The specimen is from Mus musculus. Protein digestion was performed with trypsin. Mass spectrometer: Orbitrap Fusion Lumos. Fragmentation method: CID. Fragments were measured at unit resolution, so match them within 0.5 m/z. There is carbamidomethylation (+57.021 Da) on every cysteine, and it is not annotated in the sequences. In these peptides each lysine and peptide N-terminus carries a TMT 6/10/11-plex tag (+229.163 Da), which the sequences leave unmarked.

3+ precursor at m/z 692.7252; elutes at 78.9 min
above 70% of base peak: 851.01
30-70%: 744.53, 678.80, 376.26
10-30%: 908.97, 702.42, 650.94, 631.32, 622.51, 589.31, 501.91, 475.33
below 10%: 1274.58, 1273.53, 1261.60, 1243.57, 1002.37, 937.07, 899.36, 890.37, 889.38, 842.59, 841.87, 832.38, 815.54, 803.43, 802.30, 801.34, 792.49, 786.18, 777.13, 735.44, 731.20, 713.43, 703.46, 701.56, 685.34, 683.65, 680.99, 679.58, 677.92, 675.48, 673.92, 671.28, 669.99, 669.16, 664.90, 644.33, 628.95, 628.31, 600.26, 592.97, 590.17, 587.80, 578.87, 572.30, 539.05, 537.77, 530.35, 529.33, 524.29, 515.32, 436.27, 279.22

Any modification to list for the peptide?
No, none.

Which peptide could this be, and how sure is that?
GEVETSGIGDSILNVK (0.99)

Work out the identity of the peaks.
851.01: b15^2, 678.80: b12-H2O^2, 376.26: y1, 744.53: b13^2, 702.42: y4, 589.31: y3, 501.91: b8^2, 631.32: b11^2, 475.33: y2, 622.51: b11-H2O^2 or y10^2, 1002.37: b8, 735.44: b13-H2O^2, 801.34: b14^2, 889.38: b7, 1243.57: b11-H2O, 644.33: b4, 537.77: y8^2, 703.46: y4+i, 572.30: y3-NH3, 890.37: b7+i, 590.17: y3+i, 587.80: b10^2, 815.54: y5, 832.38: b6, 1261.60: b11, 841.87: b15-H2O^2, 530.35: b9^2, 515.32: b3